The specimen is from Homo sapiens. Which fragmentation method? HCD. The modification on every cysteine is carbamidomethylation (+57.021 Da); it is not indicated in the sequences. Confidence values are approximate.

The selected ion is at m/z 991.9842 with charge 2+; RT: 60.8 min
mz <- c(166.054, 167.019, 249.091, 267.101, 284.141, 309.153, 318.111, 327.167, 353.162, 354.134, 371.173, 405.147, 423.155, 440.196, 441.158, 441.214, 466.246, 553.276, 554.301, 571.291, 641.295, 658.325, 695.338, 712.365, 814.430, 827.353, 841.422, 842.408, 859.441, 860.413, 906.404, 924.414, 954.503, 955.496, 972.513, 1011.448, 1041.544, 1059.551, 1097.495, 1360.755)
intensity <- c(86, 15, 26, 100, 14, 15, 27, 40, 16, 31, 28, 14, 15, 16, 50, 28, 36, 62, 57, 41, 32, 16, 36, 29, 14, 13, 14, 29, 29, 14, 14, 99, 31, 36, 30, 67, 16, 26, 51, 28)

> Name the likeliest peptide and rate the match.
ASPTQNLFLSPWSISSTM[Oxidation] [0.99]

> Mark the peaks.
166.05 y1 +M[Oxidation], 267.10 y2 +T, 354.13 y3 +S, 924.41 y8, 1011.45 y9 +S, 712.37 b7, 972.51 b9 +FL, 1059.55 b10 +S, 249.09 y2-H2O, 423.16 y4-H2O, 860.41 y8-CH4SO, 906.40 y8-H2O, 695.34 b7-NH3, 841.42 b8-H2O, 842.41 b8-NH3, 954.50 b9-H2O, 955.50 b9-NH3, 1041.54 b10-H2O, 284.14 int PW, 327.17 int PTQ, 353.16 int SPW-H2O, 371.17 int SPW, 571.29 int PWSIS, 658.33 int PWSISS

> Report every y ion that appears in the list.
y1, y2, y3, y8 and y9.

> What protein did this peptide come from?
Plasminogen activator inhibitor 2 (SERPINB2, P05120), residues 22 to 39.